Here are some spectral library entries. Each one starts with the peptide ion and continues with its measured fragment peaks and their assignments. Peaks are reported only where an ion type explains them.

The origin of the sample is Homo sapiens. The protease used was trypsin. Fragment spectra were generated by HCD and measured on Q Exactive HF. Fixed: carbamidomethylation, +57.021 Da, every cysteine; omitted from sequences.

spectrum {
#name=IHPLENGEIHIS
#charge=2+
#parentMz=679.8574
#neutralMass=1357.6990
peak,m/e,abundance,annotation
1,110.072,633,imm(H)
2,183.149,63,internal-PL-CO
3,211.145,42,internal-PL
4,219.134,13,y(2)
5,223.155,316,a(2)
6,251.150,1000,b(2)
7,301.115,12,internal-ENG
8,340.186,60,internal-PLE
9,356.192,112,y(3)
10,364.235,14,internal-IHI
11,430.155,11,internal-ENGE
12,437.214,11,internal-GEIH
13,445.722,43,b(8)++
14,454.230,25,internal-PLEN
15,469.278,33,y(4)
16,554.784,24,y(10)++
17,614.310,10,y(11)-H2O++
18,640.293,114,internal-PLENGE
19,655.346,21,y(6)
20,769.381,38,y(7)
21,862.442,69,a(8)
22,872.424,35,b(8)-H2O
23,873.414,42,b(8)-NH3
24,890.437,330,b(8)
25,898.425,30,y(8)
26,975.525,33,a(9)
27,985.511,12,b(9)-H2O
28,986.502,11,b(9)-NH3
29,1003.522,180,b(9)
30,1011.512,14,y(9)
31,1091.542,11,y(10)-NH3
32,1108.563,251,y(10)
}
Estimated confidence: very high, 99%

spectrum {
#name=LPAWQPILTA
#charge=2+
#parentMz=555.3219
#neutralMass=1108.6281
peak,m/e,abundance,annotation
1,159.092,106,imm(W)
2,173.093,139,y(2)-H2O
3,183.150,161,a(2)
4,191.102,1000,y(2)
5,211.144,132,b(2)
6,286.177,86,y(3)-H2O
7,324.227,138,internal-PIL
8,355.176,157,internal-PAW
9,468.258,123,b(4)
10,483.234,455,internal-PAWQ
11,596.320,935,b(5)
12,806.451,160,b(7)
}
Estimated confidence: very high, 99%

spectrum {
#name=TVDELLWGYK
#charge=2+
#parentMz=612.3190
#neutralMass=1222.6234
peak,m/e,abundance,annotation
1,129.102,152,y(1)-H2O
2,130.087,50,y(1)-NH3
3,136.076,18,imm(Y)
4,147.113,137,y(1)
5,159.092,27,imm(W)
6,173.129,1000,a(2)
7,201.124,152,b(2)
8,243.135,20,internal-EL
9,244.109,14,internal-WG
10,245.077,75,internal-DE
11,298.138,13,b(3)-H2O
12,310.176,62,y(2)
13,316.150,17,b(3)
14,344.146,64,internal-VDE
15,358.161,164,internal-DEL
16,367.198,137,y(3)
17,407.170,19,internal-WGY
18,471.248,27,internal-DELL
19,553.278,153,y(4)
20,666.362,75,y(5)
21,779.448,23,y(6)
22,908.488,22,y(7)
23,1023.516,165,y(8)
}
Estimated confidence: very high, 99%

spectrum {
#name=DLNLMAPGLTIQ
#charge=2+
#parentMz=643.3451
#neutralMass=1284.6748
peak,m/e,abundance,annotation
1,130.050,656,y(1)-NH3
2,147.076,1000,y(1)
3,155.082,196,internal-PG
4,200.139,605,internal-LN-CO
5,201.124,373,a(2)
6,228.135,288,internal-LN
7,229.118,265,b(2)
8,243.134,72,y(2)-NH3
9,260.161,78,y(2)
10,268.166,196,internal-PGL
11,341.218,98,internal-LNL
12,343.162,506,b(3)
13,369.215,165,internal-PGLT
14,456.245,224,b(4)
15,482.298,92,internal-PGLTI
16,628.366,232,y(6)
17,699.401,54,y(7)
}
Estimated confidence: very high, 99%

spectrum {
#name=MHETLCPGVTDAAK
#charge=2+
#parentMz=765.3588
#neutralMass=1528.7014
peak,m/e,abundance,annotation
1,102.055,28,imm(E)
2,110.072,283,imm(H)
3,129.103,159,y(1)-H2O
4,130.086,27,y(1)-NH3
5,133.043,25,imm(C(cam))
6,143.082,39,internal-AA
7,147.113,177,y(1)
8,155.082,85,internal-PG
9,187.071,26,internal-DA
10,201.124,34,y(2)-NH3
11,217.082,22,internal-TD
12,218.150,82,y(2)
13,241.112,146,a(2)
14,267.109,105,internal-HE
15,269.107,1000,b(2)
16,289.187,124,y(3)
17,380.138,37,b(3)-H2O
18,398.149,300,b(3)
19,404.214,34,y(4)
20,470.226,91,internal-PGVTD
21,481.187,78,b(4)-H2O
22,499.197,99,b(4)
23,505.262,169,y(5)
24,513.231,33,b(9)++
25,541.263,25,internal-PGVTDA
26,594.272,24,b(5)-H2O
27,661.352,24,y(7)
28,699.838,80,y(13)++
29,758.406,444,y(8)
30,772.314,113,b(6)
31,918.436,190,y(9)
32,1031.520,46,y(10)
33,1132.570,150,y(11)
34,1243.594,86,y(12)-H2O
35,1261.612,229,y(12)
}
Estimated confidence: very high, 99%

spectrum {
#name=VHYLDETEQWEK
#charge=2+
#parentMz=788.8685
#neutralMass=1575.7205
peak,m/e,abundance,annotation
1,102.056,29,imm(E)
2,110.072,317,imm(H)
3,129.103,113,y(1)-H2O
4,130.087,48,y(1)-NH3
5,136.076,35,imm(Y)
6,147.113,105,y(1)
7,159.092,154,imm(W)
8,209.140,223,a(2)
9,237.135,1000,b(2)
10,258.145,96,y(2)-H2O
11,273.135,76,internal-HY-CO
12,276.156,31,y(2)
13,301.130,117,internal-HY
14,316.130,29,internal-WE
15,400.198,415,b(3)
16,462.235,109,y(3)
17,513.279,25,b(4)
18,590.293,30,y(4)
19,739.332,77,y(11)++
20,820.383,29,y(6)
21,949.431,44,y(7)
22,1064.449,109,y(8)
23,1177.540,90,y(9)
24,1178.533,100,y(9) iso1
25,1340.602,216,y(10)
}
Estimated confidence: very high, 99%